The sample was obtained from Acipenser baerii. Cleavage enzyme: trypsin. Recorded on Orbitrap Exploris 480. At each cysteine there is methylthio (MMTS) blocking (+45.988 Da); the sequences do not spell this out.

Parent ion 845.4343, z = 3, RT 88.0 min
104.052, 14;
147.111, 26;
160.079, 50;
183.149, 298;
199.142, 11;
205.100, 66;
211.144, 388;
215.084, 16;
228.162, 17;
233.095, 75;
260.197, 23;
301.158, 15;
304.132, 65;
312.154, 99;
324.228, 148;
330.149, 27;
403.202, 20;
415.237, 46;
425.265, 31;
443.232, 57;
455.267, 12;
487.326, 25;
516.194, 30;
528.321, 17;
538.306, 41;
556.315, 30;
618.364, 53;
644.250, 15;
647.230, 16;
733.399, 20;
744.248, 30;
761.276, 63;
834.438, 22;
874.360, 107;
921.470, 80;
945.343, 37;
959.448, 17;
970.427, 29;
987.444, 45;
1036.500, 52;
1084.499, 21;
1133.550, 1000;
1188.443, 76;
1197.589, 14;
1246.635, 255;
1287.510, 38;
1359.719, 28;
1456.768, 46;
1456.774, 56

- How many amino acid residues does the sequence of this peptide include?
  Number of residues: 23.

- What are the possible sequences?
  VEDLSASKM[Oxidation]TPILPDSTDMNILK
Confidence: 0.90
Lower-ranked matches: none in contention

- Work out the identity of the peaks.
    1133.550 y10
  211.144 int(PI)
  183.149 int(PI-CO)
  1246.635 y11
  324.228 int(PIL)
  921.470 y8
  1456.774 y13
  618.364 y5
  1036.500 y9
  516.194 int(PDSTD)
  1359.719 y12
  147.111 y1
  487.326 y4
  260.197 y2
  834.438 y7
  959.448 b9-H2O
  647.230 int(PDSTDM)
  104.052 imm(M)